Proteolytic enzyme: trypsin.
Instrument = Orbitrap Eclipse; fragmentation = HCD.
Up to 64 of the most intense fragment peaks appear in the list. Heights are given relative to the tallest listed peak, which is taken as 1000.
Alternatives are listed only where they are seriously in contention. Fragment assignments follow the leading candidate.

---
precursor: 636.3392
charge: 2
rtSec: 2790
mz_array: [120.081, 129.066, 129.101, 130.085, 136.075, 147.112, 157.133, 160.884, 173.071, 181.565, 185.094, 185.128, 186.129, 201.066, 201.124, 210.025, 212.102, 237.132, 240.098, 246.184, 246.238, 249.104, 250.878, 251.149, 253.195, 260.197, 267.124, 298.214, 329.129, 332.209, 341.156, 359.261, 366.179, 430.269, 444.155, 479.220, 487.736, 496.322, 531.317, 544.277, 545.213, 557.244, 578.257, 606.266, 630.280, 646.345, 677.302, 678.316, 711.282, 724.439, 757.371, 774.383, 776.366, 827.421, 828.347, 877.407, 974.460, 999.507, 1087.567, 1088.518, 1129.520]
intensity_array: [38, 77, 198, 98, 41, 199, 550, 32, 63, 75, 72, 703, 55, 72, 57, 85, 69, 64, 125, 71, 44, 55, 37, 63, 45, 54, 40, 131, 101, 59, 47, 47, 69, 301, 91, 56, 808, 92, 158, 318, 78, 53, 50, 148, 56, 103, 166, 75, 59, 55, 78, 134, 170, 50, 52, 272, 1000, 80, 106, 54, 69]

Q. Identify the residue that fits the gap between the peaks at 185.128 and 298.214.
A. A gap of 113.086 fits leucine or isoleucine (L/I), residue mass 113.084.

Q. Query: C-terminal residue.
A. Lysine, written K.

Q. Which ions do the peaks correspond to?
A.
m/z 147.11: y1
m/z 246.18: y2
m/z 430.27: y4
m/z 531.32: y5
m/z 646.35: y6
m/z 877.41: y8
m/z 974.46: y9
m/z 487.74: y9(2+)
m/z 544.28: y10(2+)
m/z 185.13: b2
m/z 298.21: b3
m/z 129.10: y1-H2O
m/z 130.09: y1-NH3
m/z 757.37: y7-NH3
m/z 479.22: y9-NH3(2+)
m/z 157.13: a2
m/z 185.09: internal PS
m/z 329.13: internal PCQ
m/z 444.16: internal PCQD
m/z 186.13: b2 isotope

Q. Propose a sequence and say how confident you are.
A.
1. AILPCQDTPSVK | almost certain, 99%

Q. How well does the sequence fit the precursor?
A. The m/z should be 636.3368 in theory, so the error is +3.7 ppm.

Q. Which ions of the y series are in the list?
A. y1, y2, y4, y5, y6, y8, y9 and y10.